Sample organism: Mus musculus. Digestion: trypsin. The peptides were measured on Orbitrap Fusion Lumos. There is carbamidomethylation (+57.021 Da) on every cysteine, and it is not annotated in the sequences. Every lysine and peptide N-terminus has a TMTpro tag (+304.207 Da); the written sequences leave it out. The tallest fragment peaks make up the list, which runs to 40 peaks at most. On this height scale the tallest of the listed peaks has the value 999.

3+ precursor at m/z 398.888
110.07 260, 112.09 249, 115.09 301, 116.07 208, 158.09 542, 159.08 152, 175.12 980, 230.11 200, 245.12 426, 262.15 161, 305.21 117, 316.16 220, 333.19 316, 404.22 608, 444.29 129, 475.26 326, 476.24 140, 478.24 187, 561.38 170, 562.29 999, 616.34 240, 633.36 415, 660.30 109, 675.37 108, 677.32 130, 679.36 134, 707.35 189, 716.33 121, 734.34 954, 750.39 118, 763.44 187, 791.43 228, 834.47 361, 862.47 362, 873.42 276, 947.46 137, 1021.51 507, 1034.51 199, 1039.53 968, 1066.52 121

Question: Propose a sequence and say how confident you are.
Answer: RGDSAAASR, probability 0.99

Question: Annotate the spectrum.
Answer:
112.09,Imm-R-NH3
158.09,y1-NH3
159.08,int. SA
175.12,y1
230.11,int. SAA
245.12,y2-NH3
262.15,y2
305.21,intact tag
316.16,y3-NH3
333.19,y3
404.22,y4
475.26,y5
562.29,y6
616.34,b3-NH3
633.36,b3
660.30,y7-NH3
677.32,y7
716.33,y8-H2O
734.34,y8
763.44,a5
791.43,b5
834.47,a6
862.47,b6

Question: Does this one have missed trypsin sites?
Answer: 1, after R1.

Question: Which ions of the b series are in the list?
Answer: b3, b5 and b6.

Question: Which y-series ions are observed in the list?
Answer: y1, y2, y3, y4, y5, y6, y7 and y8.